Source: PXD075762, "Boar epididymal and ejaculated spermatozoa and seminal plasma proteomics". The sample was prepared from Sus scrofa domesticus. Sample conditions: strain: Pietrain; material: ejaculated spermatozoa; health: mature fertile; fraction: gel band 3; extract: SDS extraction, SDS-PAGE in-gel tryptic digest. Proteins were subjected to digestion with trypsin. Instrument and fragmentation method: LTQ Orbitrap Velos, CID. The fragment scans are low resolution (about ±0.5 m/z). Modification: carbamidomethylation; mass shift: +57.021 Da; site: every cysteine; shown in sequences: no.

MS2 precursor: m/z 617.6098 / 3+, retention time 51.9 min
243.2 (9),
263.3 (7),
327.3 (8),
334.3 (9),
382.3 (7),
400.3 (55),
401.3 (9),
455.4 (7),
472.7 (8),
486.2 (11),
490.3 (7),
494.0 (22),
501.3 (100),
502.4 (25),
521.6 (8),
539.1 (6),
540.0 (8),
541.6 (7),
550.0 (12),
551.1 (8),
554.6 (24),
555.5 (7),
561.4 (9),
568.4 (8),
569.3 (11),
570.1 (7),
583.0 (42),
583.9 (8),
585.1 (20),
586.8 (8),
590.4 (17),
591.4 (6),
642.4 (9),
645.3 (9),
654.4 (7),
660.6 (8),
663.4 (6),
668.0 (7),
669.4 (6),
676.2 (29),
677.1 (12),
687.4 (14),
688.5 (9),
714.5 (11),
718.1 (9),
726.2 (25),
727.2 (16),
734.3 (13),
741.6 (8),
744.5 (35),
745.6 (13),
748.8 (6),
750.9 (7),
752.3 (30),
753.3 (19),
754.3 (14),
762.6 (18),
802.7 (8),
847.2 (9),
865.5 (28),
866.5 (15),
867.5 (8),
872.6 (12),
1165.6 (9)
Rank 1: M(ox)DASEAMINQGWTPQR
Posterior probability: 90%
Next best: MDASEAM(ox)INQGWTPQR (prob. 5%)
The doubt is over which residue is modified.
Mass error: -0.6 ppm
Intensity explained: 54%
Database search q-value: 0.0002
Assigned peaks (top candidate): 400.3 y3; 501.3 y4; 687.4 y5; 744.5 y6; 872.6 y7; 494.0 y8^2+; 263.3 b2; 334.3 b3; 752.3 b7; 865.5 b8; 490.3 b9^2+; 554.6 b10^2+; 583.0 b11^2+; 676.2 b12^2+; 382.3 y3-18; 669.4 y5-18; 734.3 b7-18; 401.3 y3 iso1; 502.4 y4 iso1; 745.6 y6 iso1; 866.5 b8 iso1